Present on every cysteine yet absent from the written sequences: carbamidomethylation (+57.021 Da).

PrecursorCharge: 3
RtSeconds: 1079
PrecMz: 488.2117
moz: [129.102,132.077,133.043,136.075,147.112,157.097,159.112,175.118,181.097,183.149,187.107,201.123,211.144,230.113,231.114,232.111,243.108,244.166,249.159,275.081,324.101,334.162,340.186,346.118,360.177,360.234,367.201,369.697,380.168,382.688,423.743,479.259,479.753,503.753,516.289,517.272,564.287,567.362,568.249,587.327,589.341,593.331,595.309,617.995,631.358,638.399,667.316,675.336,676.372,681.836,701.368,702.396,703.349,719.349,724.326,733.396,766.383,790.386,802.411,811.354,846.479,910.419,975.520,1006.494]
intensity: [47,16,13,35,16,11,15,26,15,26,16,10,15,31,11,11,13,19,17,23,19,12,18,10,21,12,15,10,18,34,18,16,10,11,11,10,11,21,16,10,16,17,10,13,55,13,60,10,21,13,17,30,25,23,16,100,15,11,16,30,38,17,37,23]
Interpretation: TQYCVSCAIHSH
ID confidence: 90%
Molecular formula: C60H91N19O20S2; Calculated monoisotopic mass: 1461.6129 Da; Measured neutral mass: 1461.613 Da; Cleavage: one end was not made by the enzyme
Peaks accounted for:
  136.075 imm. Y
  230.113 b2+
  811.354 y7+
  380.168 y3+
  910.419 y8+
  724.326 y6+
  133.043 imm. C(cam)
  243.108 y2+
  564.287 y5+
  231.114 b2+ isotope

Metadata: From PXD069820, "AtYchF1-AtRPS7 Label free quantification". The specimen is from Arabidopsis thaliana. Total protein from 11-day-old whole seedlings, chloroform-methanol precipitation, urea lysis, DTT/iodoacetamide, overnight tryptic digestion, C18 desalting; label-free LC-MS/MS on an Orbitrap Fusion Lumos. Recorded for this sample: material: whole seedlings; time: 11 days old. Proteolysis: trypsin. Mass spectrometer Orbitrap Fusion Lumos, fragmentation HCD.